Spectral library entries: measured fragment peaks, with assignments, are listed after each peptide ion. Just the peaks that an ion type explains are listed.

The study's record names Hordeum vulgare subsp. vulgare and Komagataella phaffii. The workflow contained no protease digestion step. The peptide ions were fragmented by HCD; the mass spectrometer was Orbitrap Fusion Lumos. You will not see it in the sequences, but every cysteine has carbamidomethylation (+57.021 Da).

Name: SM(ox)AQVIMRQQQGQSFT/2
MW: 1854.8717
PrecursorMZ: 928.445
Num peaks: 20
101.071 23 immonium Q
120.081 25 immonium F
235.075 100 b_2
242.113 23 b_3-CH4SO
267.134 15 y_2
306.113 36 b_3
336.154 26 y_3-H2O
434.173 60 b_4
505.243 16 a_5
533.242 53 b_5
659.334 14 b_11²⁺
933.466 23 b_8
1061.504 25 b_9
1079.535 47 y_9
1125.579 29 b_10-CH4SO
1189.581 39 b_10
1210.568 58 y_10
1317.637 47 b_11
1323.645 78 y_11
1422.716 46 y_12
Match confidence: 0.99

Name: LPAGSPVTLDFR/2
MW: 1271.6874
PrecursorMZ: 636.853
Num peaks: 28
120.081 31 immonium F
141.102 9 internal PA-CO
157.097 5 internal SP-CO
169.097 23 internal PA
173.128 9 internal VT-CO
175.120 5 y_1
183.149 21 a_2
185.092 8 internal SP
201.123 12 internal VT
211.145 17 b_2
226.119 10 internal PAG
229.119 8 internal LD
282.181 10 b_3
313.151 25 internal PAGS
322.188 100 y_2
398.240 6 a_5
408.225 11 b_5-H2O
424.240 10 y_7²⁺
426.235 6 b_5
437.216 8 y_3
571.303 10 y_11-H2O²⁺
580.313 63 y_11²⁺
651.353 10 y_5
847.469 75 y_7
934.499 12 y_8
991.522 43 y_9
1062.559 43 y_10
1159.621 10 y_11
Match confidence: 0.99